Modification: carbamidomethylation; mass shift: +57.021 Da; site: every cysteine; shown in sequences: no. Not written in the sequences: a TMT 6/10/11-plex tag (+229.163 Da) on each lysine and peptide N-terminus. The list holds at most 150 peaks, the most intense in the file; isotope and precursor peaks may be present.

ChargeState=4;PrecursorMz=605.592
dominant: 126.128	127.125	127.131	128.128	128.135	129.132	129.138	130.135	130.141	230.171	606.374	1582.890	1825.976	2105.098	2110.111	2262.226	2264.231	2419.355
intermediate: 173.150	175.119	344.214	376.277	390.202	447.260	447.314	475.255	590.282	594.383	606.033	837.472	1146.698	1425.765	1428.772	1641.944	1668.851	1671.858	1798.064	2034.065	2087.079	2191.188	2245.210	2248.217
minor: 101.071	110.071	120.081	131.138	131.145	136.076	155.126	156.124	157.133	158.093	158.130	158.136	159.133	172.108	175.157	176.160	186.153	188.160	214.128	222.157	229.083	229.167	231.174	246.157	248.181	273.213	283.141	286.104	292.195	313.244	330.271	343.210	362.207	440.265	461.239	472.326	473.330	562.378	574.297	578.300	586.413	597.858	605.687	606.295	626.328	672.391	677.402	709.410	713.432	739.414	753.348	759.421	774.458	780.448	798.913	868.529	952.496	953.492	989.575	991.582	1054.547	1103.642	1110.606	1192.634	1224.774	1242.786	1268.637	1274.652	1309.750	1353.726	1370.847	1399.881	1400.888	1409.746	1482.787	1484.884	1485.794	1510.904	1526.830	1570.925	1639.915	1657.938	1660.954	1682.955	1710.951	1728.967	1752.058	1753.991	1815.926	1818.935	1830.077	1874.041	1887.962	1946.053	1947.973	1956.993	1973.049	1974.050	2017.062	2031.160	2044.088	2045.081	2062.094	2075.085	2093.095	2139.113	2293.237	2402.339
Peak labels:
376.277,y1
447.314,y2
594.383,y3
709.410,y4
780.448,y5
837.472,y6
952.496,y7
1309.750,y8
1830.077,y10
390.202,b1
461.239,b2
590.282,b3
753.348,b4
1110.606,b5
1582.890,b7
1639.915,b8
1710.951,b9
1825.976,b10
1973.049,b11
2044.088,b12
362.207,a1
1682.955,a9
2419.355,p
120.081,imm. F
136.076,imm. Y
230.171,tag ion
126.128,tag reporter
127.125,tag reporter
127.131,tag reporter
128.128,tag reporter
128.135,tag reporter
129.132,tag reporter
129.138,tag reporter
130.135,tag reporter
130.141,tag reporter
131.138,tag reporter
131.145,tag reporter
231.174,tag ion M+1
1974.050,b11 M+1
2045.081,b12 M+1
Proposed sequence: CAQ(deam)YKKDGADFAK
Estimated confidence: almost certain
PTMs: deamidation on Q3
Molecular formula: C97[13C]16H179N21[15N]4O30S
Intensity explained: 64%
Cleavages seen: 12 of 12
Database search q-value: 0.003
Order taken from the database: none

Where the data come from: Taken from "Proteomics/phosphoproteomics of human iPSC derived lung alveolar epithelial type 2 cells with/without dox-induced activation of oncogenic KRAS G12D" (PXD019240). The analysed material came from Homo sapiens. Sample conditions: strain: iPSC line with NKX2-1 GFP and SFTPC tdTomato reporters; material: iPSC-derived alveolar epithelial type 2 cells; genotype: doxycycline-inducible KRAS G12D in AAVS1; extract: whole proteome; tmt mix: doxycycline vs vehicle. The proteins were cleaved with trypsin. Tandem mass spectra were obtained on Q Exactive HF-X. Where isotope peaks gave a fragment's charge, it was converted to its singly charged m/z.